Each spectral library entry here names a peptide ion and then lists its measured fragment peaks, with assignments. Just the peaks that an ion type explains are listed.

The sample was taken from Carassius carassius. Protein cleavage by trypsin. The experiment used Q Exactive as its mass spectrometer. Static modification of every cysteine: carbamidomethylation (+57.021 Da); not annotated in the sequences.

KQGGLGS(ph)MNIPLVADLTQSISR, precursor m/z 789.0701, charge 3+
175.12 <3.0> (y1)
183.15 <29.1> (internal IP-CO)
211.14 <33.2> (internal IP)
262.15 <14.0> (y2)
300.15 <3.0> (internal ADL)
310.21 <16.9> (internal PLV)
375.24 <4.4> (y3)
381.25 <4.6> (internal PLVA)
462.26 <17.0> (y4)
484.75 <7.1> (b10-H3PO4^2)
496.28 <8.8> (internal PLVAD)
533.28 <5.1> (b11-H3PO4^2)
582.27 <6.2> (b11^2)
589.83 <5.5> (b12-H3PO4^2)
590.32 <24.9> (y5)
650.37 <45.7> (y12^2)
691.37 <62.6> (y6)
732.39 <5.0> (b15-H3PO4^2)
741.36 <5.9> (b8-H3PO4)
786.45 <19.1> (y7-H2O)
804.46 <57.7> (y7)
855.41 <10.8> (b9-H3PO4)
919.48 <86.5> (y8)
952.47 <8.7> (b18^2)
953.41 <20.6> (b9)
968.50 <87.1> (b10-H3PO4)
972.51 <6.7> (y9-H2O)
990.52 <100.0> (y9)
1066.48 <52.3> (b10)
1089.59 <72.4> (y10)
1299.72 <81.9> (y12)
Confidence in the match: near certain, 99%